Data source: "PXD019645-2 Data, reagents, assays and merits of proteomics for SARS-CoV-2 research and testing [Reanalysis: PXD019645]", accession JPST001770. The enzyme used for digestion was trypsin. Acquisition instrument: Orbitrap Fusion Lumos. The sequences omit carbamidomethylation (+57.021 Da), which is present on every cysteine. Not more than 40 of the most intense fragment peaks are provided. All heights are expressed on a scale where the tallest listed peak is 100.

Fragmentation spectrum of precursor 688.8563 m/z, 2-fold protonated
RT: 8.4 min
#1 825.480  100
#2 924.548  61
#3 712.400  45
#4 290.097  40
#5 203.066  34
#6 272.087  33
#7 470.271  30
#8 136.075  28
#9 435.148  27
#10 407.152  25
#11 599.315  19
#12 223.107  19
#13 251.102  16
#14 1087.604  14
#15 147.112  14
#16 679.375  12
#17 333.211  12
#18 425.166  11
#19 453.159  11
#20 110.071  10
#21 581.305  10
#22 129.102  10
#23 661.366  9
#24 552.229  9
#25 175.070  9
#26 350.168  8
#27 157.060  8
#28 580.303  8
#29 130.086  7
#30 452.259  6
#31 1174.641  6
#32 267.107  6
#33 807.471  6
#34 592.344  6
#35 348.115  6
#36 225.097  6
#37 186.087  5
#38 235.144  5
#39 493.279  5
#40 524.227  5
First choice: SDSYVLLEHSVK (confidence 0.99)
Modified residues: none
Elemental formula: C61H97N15O21
Error: -0.2 ppm
Bonds covered: 9 of 11
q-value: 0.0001
Precursor neutral mass: 1375.698 Da
Order not shown by the fragments: S1-D2, S10-V11
Ion assignments:
110.071 immonium H
129.102 y1-H2O
130.086 y1-NH3
136.075 immonium Y
147.112 y1
175.070 a2
203.066 b2
223.107 SY-CO internal
225.097 HS internal
251.102 SY internal
267.107 EH internal
272.087 b3-H2O
290.097 b3
333.211 y3
350.168 SYV internal
425.166 a4
435.148 b4-H2O
452.259 y4-H2O
453.159 b4
470.271 y4
493.279 LLEH internal
552.229 b5
581.305 y5-H2O
599.315 y5
712.400 y6
807.471 y7-H2O
825.480 y7
924.548 y8
1087.604 y9
1174.641 y10